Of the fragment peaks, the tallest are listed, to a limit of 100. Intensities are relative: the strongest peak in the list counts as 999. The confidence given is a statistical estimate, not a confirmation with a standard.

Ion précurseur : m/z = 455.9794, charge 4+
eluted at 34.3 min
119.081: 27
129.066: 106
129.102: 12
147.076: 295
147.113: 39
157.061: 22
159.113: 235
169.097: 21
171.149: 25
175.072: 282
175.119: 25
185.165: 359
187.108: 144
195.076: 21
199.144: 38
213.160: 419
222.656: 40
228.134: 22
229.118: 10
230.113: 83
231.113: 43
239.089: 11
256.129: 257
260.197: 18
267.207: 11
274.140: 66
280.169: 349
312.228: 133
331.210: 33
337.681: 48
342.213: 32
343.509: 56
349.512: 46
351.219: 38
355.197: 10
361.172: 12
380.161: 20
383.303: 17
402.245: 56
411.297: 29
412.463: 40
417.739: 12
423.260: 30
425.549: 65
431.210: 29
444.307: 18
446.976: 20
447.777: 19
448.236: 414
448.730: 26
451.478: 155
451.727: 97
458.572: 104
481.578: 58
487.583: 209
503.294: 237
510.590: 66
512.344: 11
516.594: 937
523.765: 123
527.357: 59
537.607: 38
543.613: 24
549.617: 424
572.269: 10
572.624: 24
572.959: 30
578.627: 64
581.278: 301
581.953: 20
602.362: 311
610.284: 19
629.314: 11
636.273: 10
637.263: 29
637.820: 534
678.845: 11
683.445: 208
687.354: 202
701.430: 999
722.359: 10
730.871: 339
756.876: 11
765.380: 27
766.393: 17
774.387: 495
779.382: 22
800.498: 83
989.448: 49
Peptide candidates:
* SSVSSVLDEKDDDRIR (near certain)
Modifications: none
Error: -1.5 ppm
Explained intensity: 64%
Organism: Homo sapiens
Precursor neutral mass: 1819.888 Da
Fragment annotation: [(147.076, "a2"), (157.061, "b2-H2O"), (159.113, "internal-SV-CO"), (169.097, "internal-SV-H2O"), (175.072, "b2"), (175.119, "y1"), (185.165, "internal-VL-CO"), (187.108, "internal-SV"), (213.160, "internal-VL"), (222.656, "y3 2+"), (229.118, "internal-LD"), (256.129, "b3-H2O"), (274.140, "b3"), (280.169, "y4 2+"), (337.681, "y5 2+"), (349.512, "y8 3+"), (361.172, "b4"), (412.463, "y14 4+"), (425.549, "y10 3+"), (444.307, "y3"), (451.478, "precursor-H2O 4+"), (451.727, "precursor-NH3 4+"), (458.572, "y11 3+"), (487.583, "y12 3+"), (516.594, "y13 3+"), (523.765, "y8 2+"), (549.617, "y14 3+"), (572.269, "y9-H2O 2+"), (578.627, "y15 3+"), (581.278, "y9 2+"), (637.820, "y10 2+"), (678.845, "y11-NH3 2+"), (687.354, "y11 2+"), (722.359, "y12-NH3 2+"), (730.871, "y12 2+"), (765.380, "y13-H2O 2+"), (774.387, "y13 2+")]

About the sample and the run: The sample material stems from Homo sapiens. The experiment used HCD for fragmentation.